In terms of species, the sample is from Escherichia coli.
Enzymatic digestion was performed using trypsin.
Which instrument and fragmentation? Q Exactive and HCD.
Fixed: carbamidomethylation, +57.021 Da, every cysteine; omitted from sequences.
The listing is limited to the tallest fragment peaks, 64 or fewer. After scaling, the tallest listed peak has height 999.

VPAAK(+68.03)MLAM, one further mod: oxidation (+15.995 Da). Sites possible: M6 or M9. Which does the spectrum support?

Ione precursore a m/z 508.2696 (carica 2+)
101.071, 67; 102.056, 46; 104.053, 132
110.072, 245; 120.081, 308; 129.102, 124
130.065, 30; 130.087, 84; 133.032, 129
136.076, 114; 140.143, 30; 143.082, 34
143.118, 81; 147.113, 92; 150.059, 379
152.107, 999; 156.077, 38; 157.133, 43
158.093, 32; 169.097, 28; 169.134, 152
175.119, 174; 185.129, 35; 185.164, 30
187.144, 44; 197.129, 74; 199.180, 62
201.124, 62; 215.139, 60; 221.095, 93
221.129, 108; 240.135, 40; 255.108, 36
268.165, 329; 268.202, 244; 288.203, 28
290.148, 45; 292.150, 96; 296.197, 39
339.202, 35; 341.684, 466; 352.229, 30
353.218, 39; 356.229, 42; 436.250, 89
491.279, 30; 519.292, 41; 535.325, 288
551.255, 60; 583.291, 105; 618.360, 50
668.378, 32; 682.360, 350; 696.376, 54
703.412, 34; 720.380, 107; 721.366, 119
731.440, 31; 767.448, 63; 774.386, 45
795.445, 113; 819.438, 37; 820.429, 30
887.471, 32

Position of the modification: M6. Written out: VPAAK(+68.03)M(+15.99)LAM. The modification must be on M6, not on M9, to fit y1 at 150.059, b6^2 at 341.684 and b6 at 682.360.

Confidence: 90%
Assignments: 341.684 [b6^2], 150.059 [y1], 682.360 [b6], 268.165 [b3], 535.325 [b5], 169.134 [a2], 104.053 [Imm-M], 795.445 [b7], 583.291 [PAAK(+68.03)M(+15.99) internal], 221.095 [y2], 197.129 [b2], 767.448 [a7], 696.376 [PAAK(+68.03)M(+15.99)L internal], 618.360 [b6-64], 240.135 [PAA internal], 339.202 [b4]